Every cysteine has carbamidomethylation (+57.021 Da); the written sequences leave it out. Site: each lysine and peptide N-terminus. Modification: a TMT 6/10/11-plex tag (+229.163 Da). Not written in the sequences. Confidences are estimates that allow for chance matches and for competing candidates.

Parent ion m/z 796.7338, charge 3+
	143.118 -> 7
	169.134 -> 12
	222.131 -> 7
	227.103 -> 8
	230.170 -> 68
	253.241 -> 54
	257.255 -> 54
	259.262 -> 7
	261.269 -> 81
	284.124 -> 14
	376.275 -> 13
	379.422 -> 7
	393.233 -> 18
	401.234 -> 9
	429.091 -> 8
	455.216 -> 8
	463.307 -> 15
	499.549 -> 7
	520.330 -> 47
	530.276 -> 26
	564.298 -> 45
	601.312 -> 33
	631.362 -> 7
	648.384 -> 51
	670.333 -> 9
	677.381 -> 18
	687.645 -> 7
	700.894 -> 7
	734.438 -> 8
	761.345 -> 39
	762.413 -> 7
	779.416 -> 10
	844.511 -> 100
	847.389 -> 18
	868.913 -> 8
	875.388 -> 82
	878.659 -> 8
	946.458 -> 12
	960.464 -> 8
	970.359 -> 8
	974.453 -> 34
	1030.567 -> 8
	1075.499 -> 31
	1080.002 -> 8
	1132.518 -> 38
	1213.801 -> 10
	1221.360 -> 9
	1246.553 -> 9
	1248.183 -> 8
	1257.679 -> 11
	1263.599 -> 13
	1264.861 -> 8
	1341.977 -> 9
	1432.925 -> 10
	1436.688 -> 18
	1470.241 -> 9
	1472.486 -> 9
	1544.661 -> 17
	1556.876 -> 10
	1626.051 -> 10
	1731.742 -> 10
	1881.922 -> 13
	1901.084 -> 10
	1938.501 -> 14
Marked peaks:
227.103 → internal-PE
230.170 → tag ion
284.124 → internal-GPE
376.275 → y1
401.234 → b2
463.307 → y2
520.330 → y3
530.276 → b3
601.312 → b4
631.362 → y4-NH3
648.384 → y4
761.345 → b5
844.511 → y6
847.389 → a6
875.388 → b6
946.458 → a7
974.453 → b7
1030.567 → y8
1075.499 → b8
1132.518 → b9
1544.661 → b13
Proposed peptides:
1) GNEACNVTGPEGEPVQGSK (confidence 99%)
Modifications: only the fixed ones
Theoretical neutral mass: 2387.1793 Da
Precursor error: +0.1 ppm
Explained intensity: 52%
Bond coverage: 14 of 18
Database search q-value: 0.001

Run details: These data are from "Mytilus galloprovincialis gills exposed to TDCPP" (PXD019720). Material from Mytilus galloprovincialis was analysed. Conditions of this sample: run type: fraction series; material: gills; mixed conditions: control, solvent control (acetone) and TDCPP 10 µg/L at 7 and 28 days; extract: high pH reversed-phase peptide fraction; fraction: fraction 2. The sample was digested using trypsin. Spectra from LTQ Orbitrap Elite.